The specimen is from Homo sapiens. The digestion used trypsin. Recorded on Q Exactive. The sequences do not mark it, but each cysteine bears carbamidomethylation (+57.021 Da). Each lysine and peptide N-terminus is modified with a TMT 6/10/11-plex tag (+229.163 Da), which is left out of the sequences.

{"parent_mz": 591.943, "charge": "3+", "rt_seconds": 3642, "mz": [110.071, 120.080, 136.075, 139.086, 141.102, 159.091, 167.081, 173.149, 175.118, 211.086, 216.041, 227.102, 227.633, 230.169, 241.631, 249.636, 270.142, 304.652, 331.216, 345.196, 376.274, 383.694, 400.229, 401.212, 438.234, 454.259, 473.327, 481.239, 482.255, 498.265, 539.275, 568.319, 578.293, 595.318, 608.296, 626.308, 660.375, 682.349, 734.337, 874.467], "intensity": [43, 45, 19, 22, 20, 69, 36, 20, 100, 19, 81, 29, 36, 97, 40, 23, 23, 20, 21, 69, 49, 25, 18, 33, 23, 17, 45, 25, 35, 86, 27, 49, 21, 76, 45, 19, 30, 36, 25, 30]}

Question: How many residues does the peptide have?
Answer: Peptide length = 13 residues.

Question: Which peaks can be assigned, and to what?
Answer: 110.071 = imm(H), 159.091 = imm(W), 175.118 = y1, 227.102 = internal PE, 230.169 = tag ion, 241.631 = b2²⁺, 249.636 = y4²⁺, 270.142 = b3²⁺, 304.652 = b4-H2O²⁺, 345.196 = b1, 401.212 = y3, 454.259 = a2, 481.239 = y4-NH3, 482.255 = b2, 498.265 = y4, 539.275 = b3, 578.293 = y5-NH3, 595.318 = y5, 608.296 = b4-H2O, 626.308 = b4, 682.349 = y6

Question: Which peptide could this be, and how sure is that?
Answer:
- DHGSWS[+79.9663]LSPPPER: 0.85
- DHGS[+79.9663]WSLSPPPER: 0.10
The peaks do not settle the modification site.

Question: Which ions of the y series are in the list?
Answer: y1, y3, y4, y5 and y6.

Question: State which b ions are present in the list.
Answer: b1, b2, b3 and b4.